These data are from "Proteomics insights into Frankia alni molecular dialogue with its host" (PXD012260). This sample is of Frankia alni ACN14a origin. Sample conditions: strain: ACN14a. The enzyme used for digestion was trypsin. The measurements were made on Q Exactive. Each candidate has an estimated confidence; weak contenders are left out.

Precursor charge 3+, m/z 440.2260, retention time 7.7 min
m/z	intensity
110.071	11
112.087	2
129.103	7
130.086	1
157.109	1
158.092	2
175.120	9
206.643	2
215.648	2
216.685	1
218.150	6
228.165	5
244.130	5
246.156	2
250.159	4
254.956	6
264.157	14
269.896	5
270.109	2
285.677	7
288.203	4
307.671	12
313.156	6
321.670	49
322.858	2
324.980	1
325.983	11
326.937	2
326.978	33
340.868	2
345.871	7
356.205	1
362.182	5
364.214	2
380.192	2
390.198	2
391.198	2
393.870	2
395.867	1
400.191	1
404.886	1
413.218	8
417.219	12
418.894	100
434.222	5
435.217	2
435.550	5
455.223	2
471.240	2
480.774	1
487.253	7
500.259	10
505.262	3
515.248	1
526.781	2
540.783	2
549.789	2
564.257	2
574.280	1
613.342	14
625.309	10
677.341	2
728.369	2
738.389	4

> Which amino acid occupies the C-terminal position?
Arginine, i.e. R.

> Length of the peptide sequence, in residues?
11 amino acid residues.

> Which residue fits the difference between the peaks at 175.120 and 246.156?
The gap is 71.036, which matches alanine (A), residue mass 71.037.

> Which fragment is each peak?
418.89  p-64^3
321.67  b5^2
613.34  y6-64
264.16  b4^2
417.22  y4
625.31  b5-17
500.26  y5-64
175.12  y1
313.16  b5-17^2
434.22  p-18^3
738.39  b6-17
112.09  R-17 immonium
677.34  y6
728.37  y7-64
206.64  b3^2
471.24  b8-18^2
158.09  y1-17
564.26  y5
246.16  y2
400.19  y4-17
157.11  y1-18

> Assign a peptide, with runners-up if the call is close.
VRRDDLM[Oxidation]GNAR
Probability: 99%

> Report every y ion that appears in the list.
y1, y2, y4, y5 and y6.